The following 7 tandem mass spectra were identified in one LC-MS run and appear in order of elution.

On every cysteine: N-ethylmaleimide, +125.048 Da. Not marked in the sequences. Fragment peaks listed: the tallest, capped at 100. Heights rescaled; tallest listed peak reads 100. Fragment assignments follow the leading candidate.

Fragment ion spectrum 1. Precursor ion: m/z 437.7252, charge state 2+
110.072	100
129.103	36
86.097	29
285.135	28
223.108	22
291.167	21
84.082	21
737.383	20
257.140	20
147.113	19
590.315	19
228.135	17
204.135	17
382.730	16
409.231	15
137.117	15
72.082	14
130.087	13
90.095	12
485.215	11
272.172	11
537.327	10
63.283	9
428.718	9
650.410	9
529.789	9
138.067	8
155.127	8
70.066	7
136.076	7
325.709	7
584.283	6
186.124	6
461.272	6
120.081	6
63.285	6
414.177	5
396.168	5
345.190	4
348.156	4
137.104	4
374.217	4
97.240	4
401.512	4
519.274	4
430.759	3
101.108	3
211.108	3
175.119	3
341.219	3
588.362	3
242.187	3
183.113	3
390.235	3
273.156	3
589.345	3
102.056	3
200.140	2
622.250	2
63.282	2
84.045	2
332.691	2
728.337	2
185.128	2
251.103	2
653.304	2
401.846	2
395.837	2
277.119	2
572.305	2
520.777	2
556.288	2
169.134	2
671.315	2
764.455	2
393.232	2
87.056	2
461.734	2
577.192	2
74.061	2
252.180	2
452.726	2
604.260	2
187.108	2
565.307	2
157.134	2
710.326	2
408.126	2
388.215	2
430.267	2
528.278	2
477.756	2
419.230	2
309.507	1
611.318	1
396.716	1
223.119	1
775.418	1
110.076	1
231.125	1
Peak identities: immonium H (110.072), y1-18 (129.103), b2 (285.135), y3 (291.167), immonium K-17 (84.082), y7 (737.383), a2 (257.140), y1 (147.113), y6 (590.315), y2 (204.135), immonium V (72.082), y1-17 (130.087), b4 (485.215), parent-18^2+ (428.718), b5 (584.283), y2-18 (186.124), y5 (461.272), immonium F (120.081), b3 (414.177), b3-18 (396.168), int(FEA) (348.156), immonium K (101.108), y4 (390.235), y3-18 (273.156), immonium E (102.056), immonium E-18 (84.045), b7 (728.337), b6-18 (653.304), int(FE) (277.119), y6-18 (572.305), a5 (556.288), b6 (671.315), y2-17 (187.108), b7-18 (710.326)
Hits: {"HFEAVSGK": "confident, 99%"}
Molecular formula: C39H59N11O12
Protein's organism: Drosophila melanogaster
Neutral mass: 873.436 Da

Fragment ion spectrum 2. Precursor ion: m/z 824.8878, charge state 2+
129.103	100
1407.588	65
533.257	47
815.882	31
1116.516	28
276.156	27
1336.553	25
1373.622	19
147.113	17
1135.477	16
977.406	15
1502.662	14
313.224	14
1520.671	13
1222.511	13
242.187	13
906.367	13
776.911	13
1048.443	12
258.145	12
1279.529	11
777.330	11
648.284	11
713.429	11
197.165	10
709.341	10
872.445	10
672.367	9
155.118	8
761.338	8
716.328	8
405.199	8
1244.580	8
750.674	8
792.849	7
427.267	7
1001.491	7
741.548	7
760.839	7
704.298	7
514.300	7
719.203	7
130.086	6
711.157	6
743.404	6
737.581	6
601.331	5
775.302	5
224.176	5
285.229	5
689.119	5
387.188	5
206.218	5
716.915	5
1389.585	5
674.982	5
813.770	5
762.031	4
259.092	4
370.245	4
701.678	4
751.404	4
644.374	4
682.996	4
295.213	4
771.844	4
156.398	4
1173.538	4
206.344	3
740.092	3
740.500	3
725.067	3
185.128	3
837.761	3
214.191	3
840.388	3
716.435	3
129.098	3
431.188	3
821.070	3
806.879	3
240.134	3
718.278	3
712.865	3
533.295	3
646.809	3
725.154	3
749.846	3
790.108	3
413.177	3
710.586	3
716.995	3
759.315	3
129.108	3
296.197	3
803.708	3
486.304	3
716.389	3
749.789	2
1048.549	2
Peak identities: y1-18 (129.103), y15 (1407.588), y5 (533.257), parent-18^2+ (815.882), b12 (1116.516), y2 (276.156), y14 (1336.553), b15 (1373.622), y1 (147.113), y11 (1135.477), y9 (977.406), b16 (1502.662), b3 (313.224), y16 (1520.671), y12 (1222.511), b2 (242.187), y8 (906.367), y10 (1048.443), y2-18 (258.145), y13 (1279.529), y7 (777.330), y6 (648.284), b10 (872.445), b8 (672.367), y16^2+ M+1 (761.338), y3 (405.199), b14 (1244.580), b5 (427.267), b11 (1001.491), y16^2+ (760.839), y15^2+ (704.298), b6 (514.300), y1-17 (130.086), b9 (743.404), b7 (601.331), b2-18 (224.176), a3 (285.229), y3-18 (387.188), y15-18 (1389.585), int(EE) (259.092), b4 (370.245), a8 (644.374), b3-18 (295.213), b13 (1173.538), int(IA) (185.128), a2 (214.191), y7-18 (759.315), b3-17 (296.197), a6 (486.304)
Hits: {"KIAGGSSAAEEDGAEEK": "confident, 99%"}
Molecular formula: C66H109N19O30
Protein's organism: Drosophila melanogaster
Neutral mass: 1647.761 Da

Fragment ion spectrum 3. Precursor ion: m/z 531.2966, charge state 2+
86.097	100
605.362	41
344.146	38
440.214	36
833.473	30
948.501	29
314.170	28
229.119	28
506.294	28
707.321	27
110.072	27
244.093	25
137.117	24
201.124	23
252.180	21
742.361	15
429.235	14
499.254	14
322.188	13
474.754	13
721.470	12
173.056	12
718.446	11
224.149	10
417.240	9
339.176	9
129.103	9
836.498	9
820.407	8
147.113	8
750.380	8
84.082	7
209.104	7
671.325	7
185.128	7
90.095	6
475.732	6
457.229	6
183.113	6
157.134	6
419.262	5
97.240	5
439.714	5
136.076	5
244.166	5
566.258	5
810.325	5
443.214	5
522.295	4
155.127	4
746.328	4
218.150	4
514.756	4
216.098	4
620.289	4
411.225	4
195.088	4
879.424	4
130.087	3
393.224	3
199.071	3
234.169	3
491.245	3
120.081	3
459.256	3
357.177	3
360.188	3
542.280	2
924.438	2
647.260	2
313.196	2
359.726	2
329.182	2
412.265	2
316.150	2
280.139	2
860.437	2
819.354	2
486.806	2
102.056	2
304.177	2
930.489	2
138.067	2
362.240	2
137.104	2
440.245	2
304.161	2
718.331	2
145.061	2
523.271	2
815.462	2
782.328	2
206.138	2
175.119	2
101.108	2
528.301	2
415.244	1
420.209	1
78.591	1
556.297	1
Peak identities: immonium L/I (86.097), y6 (605.362), b3 (344.146), y8 (833.473), y9 (948.501), b2 (229.119), y5 (506.294), a2 (201.124), a4 (429.235), y9^2+ (474.754), y7 (718.446), y8^2+ (417.240), y1-18 (129.103), y1 (147.113), immonium K-17 (84.082), b4 (457.229), y4 (419.262), int(DDIV) (443.214), parent-18^2+ (522.295), y1-17 (130.087), int(SGSK) (360.188), y7^2+ (359.726), a3 (316.150), y9-18 (930.489), y3 (362.240), int(SG) (145.061), y8-18 (815.462), immonium K (101.108), a5 (528.301), b5 (556.297)
Hits: {"IDDIVSGSKK": "confident, 99%"}
Molecular formula: C45H80N12O17
Protein's organism: Drosophila melanogaster
Neutral mass: 1060.579 Da

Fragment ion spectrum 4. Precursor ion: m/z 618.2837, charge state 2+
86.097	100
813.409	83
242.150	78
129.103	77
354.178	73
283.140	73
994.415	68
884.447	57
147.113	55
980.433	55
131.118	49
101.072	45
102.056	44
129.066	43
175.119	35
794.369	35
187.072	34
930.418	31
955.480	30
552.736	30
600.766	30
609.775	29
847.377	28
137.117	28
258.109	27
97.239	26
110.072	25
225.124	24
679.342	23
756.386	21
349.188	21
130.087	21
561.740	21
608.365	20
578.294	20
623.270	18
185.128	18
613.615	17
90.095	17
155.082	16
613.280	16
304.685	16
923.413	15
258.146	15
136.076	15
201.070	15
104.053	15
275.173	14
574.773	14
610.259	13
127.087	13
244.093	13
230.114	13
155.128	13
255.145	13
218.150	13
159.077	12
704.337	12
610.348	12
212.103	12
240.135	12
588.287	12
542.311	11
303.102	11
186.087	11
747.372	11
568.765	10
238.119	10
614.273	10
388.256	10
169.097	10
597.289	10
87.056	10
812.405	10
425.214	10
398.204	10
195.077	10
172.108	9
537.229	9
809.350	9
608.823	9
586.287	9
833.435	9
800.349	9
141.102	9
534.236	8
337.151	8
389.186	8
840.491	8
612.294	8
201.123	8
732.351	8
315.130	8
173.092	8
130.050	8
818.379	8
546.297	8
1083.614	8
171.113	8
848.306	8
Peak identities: immonium L/I (86.097), b2 (242.150), y1-18 (129.103), y8 (994.415), y1 (147.113), immonium Q (101.072), y8-64 (930.418), y9-18^2+ (552.736), parent-17^2+ (609.775), y7 (847.377), b2-17 (225.124), y1-17 (130.087), y9^2+ (561.740), y2-17 (258.146), immonium M (104.053), y2 (275.173), y3 (388.256), immonium N (87.056), parent-64^2+ (586.287), b3 (389.186), y6 (732.351), b7 (848.306)
Hits: {"LQM(ox)DDNDLQK": "confident, 99%"}
Molecular formula: C49H82N14O21S
Protein's organism: Drosophila melanogaster
Neutral mass: 1234.553 Da

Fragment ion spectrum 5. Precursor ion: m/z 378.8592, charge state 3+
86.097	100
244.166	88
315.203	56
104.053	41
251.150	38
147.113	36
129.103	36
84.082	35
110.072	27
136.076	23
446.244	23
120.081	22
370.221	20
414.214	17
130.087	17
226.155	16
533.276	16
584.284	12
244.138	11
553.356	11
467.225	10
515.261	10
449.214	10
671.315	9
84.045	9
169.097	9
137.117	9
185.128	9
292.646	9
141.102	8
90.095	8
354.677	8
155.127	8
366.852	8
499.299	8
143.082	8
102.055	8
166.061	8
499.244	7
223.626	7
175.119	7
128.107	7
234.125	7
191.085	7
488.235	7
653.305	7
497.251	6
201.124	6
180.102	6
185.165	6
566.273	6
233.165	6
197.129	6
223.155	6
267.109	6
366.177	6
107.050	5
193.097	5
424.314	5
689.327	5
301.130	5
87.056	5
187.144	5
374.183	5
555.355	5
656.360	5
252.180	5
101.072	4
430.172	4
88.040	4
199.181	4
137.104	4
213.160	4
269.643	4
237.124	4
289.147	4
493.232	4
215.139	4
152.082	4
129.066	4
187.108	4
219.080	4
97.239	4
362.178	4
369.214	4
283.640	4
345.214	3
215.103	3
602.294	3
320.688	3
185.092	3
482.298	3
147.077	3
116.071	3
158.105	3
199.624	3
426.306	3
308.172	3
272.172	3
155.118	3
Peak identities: immonium L/I (86.097), y2 (244.166), y3 (315.203), immonium M (104.053), b2 (251.150), y1 (147.113), y1-18 (129.103), immonium K-17 (84.082), immonium H (110.072), immonium Y (136.076), y4 (446.244), b3 (414.214), y1-17 (130.087), y2-18 (226.155), y5 (533.276), b5-18 (584.284), b4 (515.261), b6-18 (671.315), int(AP) (169.097), b5-18^2+ (292.646), int(AP-28) (141.102), y4^2+ (223.626), int(SM-28) (191.085), b4-18 (497.251), a2 (223.155), b6 (689.327), int(HY) (301.130), int(SM) (219.080), b5 (602.294), y3^2+ (158.105)
Hits: {"LHYTSSMAPK": "confident, 99%"}
Molecular formula: C50H79N13O15S
Neutral mass: 1133.556 Da

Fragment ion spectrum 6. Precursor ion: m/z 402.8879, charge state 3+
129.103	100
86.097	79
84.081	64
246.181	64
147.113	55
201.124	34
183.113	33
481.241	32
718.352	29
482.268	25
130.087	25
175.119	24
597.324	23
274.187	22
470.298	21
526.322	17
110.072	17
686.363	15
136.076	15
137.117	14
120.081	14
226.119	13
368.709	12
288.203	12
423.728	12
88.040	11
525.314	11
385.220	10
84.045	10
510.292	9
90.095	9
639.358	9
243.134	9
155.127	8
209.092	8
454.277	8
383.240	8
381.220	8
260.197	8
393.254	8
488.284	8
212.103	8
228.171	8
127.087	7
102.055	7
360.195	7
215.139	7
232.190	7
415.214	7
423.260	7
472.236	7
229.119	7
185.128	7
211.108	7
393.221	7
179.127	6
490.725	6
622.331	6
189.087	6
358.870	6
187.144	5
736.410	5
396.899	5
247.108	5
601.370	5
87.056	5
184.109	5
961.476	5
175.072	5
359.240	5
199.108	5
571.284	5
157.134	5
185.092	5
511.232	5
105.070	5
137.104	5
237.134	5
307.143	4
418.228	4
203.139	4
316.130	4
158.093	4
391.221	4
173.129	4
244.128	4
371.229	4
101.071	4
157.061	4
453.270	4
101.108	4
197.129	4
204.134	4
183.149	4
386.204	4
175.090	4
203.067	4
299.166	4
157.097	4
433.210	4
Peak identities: y1-18 (129.103), immonium L/I (86.097), immonium K-17 (84.081), y2 (246.181), y1 (147.113), b8^2+ (481.241), y8^2+ (482.268), y1-17 (130.087), immonium F (120.081), b2-18 (226.119), b7^2+ (423.728), a1 (88.040), immonium E-18 (84.045), y2-18 (228.171), immonium E (102.055), b7-17^2+ (415.214), b8-18^2+ (472.236), b8 (961.476), y4 (418.228), b2 (244.128), immonium K (101.108)
Hits: {"DKFREIGDVK": "confident, 98%"}
Molecular formula: C53H87N15O17
Protein's organism: Drosophila melanogaster
Neutral mass: 1205.642 Da
Likely interfering peptide: KLEVPNAAHVK/3 at m/z 402.57, with b3 (371.229), y3 (383.240), y4 (454.277), b4 (470.298), y5 (525.314), y6 (639.358), y7 (736.410)

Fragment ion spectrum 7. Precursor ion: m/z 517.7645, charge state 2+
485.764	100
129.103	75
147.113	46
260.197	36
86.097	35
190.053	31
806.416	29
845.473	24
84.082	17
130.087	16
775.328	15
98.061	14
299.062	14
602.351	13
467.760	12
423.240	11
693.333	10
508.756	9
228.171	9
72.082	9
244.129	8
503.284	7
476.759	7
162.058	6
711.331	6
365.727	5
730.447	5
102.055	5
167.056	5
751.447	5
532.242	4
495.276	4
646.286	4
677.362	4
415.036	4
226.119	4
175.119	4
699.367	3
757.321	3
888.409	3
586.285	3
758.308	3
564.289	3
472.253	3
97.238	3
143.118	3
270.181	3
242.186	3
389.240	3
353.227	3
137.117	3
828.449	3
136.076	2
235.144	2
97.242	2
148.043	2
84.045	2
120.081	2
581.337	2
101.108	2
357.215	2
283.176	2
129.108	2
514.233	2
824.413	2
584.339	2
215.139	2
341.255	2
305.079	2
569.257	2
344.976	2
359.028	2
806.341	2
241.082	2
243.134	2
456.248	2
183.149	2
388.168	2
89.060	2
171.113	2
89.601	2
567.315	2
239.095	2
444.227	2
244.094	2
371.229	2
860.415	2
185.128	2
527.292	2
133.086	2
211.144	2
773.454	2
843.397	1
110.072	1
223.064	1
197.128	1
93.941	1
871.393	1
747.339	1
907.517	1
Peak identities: parent-64^2+ (485.764), y1-18 (129.103), y1 (147.113), y2 (260.197), immonium L/I (86.097), b1 (190.053), y7 (845.473), immonium K-17 (84.082), y1-17 (130.087), b6 (775.328), y5 (602.351), y7^2+ (423.240), parent-18^2+ (508.756), int(KV) (228.171), immonium V (72.082), int(DK) (244.129), y4 (503.284), a1 (162.058), b6-64 (711.331), y6^2+ (365.727), y6 (730.447), immonium E (102.055), b4 (532.242), b5 (646.286), b6-18 (757.321), b7 (888.409), b6-17 (758.308), y2-18 (242.186), y3 (389.240), y7-17 (828.449), immonium E-18 (84.045), immonium K (101.108), y6-17^2+ (357.215), b4-18 (514.233), b7-64 (824.413), y5-18 (584.339), int(EL-28) (215.139), b2 (305.079), b2-64 (241.082), int(EL) (243.134), int(VNEL) (456.248), b6^2+ (388.168), int(NE) (244.094), y3-18 (371.229), a7 (860.415), b7-17 (871.393), a6 (747.339)
Hits: {"(ac)-M(ox)DKVNELK": "confident, 99%"}
Molecular formula: C43H75N11O16S
Protein's organism: Drosophila melanogaster
Neutral mass: 1033.514 Da

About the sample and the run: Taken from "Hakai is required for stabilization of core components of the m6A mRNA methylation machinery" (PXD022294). Sample: Drosophila melanogaster. Recorded for this sample: strain: S2R+; material: cells; silac mix: Hakai knockdown (heavy) vs lacZ control knockdown (light), forward. For digestion, trypsin was used. Precursors were fragmented using HCD; instrument: Q Exactive Plus.